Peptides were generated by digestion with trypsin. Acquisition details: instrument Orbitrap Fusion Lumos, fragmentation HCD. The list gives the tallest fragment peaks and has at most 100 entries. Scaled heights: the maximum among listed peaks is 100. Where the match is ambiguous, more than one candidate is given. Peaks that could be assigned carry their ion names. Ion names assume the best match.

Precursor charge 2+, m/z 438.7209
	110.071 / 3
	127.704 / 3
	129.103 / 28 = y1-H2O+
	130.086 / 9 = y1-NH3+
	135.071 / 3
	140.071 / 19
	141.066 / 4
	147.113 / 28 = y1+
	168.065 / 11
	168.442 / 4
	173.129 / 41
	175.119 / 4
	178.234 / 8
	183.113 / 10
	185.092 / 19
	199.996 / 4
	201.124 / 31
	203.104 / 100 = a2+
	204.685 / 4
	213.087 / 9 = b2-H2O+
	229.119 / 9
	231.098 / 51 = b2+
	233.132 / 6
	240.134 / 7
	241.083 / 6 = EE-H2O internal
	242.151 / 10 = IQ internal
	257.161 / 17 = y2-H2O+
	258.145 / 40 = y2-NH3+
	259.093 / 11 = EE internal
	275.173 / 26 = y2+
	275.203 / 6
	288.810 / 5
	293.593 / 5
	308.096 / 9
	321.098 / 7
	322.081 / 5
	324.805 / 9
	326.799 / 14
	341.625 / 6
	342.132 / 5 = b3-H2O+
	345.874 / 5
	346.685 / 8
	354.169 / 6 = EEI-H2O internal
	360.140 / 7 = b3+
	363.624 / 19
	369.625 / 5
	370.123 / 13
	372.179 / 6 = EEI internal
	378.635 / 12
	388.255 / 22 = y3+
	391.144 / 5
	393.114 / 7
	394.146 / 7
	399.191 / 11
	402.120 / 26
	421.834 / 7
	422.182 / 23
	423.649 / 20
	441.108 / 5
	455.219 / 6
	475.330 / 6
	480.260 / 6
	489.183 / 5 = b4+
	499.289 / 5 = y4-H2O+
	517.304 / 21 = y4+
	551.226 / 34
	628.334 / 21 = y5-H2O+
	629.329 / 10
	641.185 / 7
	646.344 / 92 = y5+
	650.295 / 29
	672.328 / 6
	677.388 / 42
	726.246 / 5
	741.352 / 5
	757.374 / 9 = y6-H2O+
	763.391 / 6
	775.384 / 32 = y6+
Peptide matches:
- TEEEIQK - 99%
Mods: none
Precursor error: +4.1 ppm
Bond coverage: 6 of 6
Stretches of unproven order: none